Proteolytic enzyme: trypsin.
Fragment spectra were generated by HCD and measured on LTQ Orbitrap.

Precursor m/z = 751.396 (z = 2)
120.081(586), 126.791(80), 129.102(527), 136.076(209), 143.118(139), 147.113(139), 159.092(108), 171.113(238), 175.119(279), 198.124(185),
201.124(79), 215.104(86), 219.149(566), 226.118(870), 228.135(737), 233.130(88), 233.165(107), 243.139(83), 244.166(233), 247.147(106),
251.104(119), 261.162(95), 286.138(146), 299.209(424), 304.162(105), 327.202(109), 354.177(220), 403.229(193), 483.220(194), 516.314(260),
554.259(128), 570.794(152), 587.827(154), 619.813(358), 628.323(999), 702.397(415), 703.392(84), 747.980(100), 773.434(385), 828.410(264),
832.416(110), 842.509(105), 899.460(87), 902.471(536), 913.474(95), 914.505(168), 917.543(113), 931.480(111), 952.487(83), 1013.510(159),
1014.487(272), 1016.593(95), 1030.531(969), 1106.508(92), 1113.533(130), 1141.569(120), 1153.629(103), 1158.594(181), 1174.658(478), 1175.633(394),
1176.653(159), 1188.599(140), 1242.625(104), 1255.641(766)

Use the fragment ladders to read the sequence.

From precursor m/z 751.396 and charge 2+, the neutral mass comes to 1500.777 Da.

y ions: C-terminus first, starting mass water plus a proton (19.018):
y1 175.119: +156.101 = R
y2 304.162: +129.043 = E
y3 403.229: +99.067 = V
y4 516.314: +113.085 = L/I
y5 702.397: +186.083 = W
y6 773.434: +71.037 = A
y7 902.471: +129.037 = E
y8 1030.531: +128.060 = Q
y9 1158.594: +128.063 = Q
y10 1255.641: +97.047 = P
From the end of the y ladder to the whole peptide (MH+): 246.14 = a gap, perhaps F + V

Sequence with mass gaps: [gap 246.14]PQQEAWLVER. L = Leu or Ile.

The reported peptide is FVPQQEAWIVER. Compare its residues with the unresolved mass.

- FV: calculated 246.137, observed 246.14
The whole peptide comes to 1500.773 Da, against 1500.777 measured.

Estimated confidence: 99%
What each peak is:
628.323 → y10 2+
1030.531 → y8
226.118 → int PQ
1255.641 → y10
120.081 → F immonium
219.149 → a2
902.471 → y7
702.397 → y5
773.434 → y6
619.813 → y10-NH3 2+
175.119 → y1
516.314 → y4
354.177 → int PQQ
483.220 → int PQQE
403.229 → y3
198.124 → int PQ-CO
1158.594 → y9
1013.510 → y8-NH3
570.794 → y9-H2O 2+
554.259 → int PQQEA
1141.569 → y9-NH3
159.092 → W immonium
247.147 → b2
304.162 → y2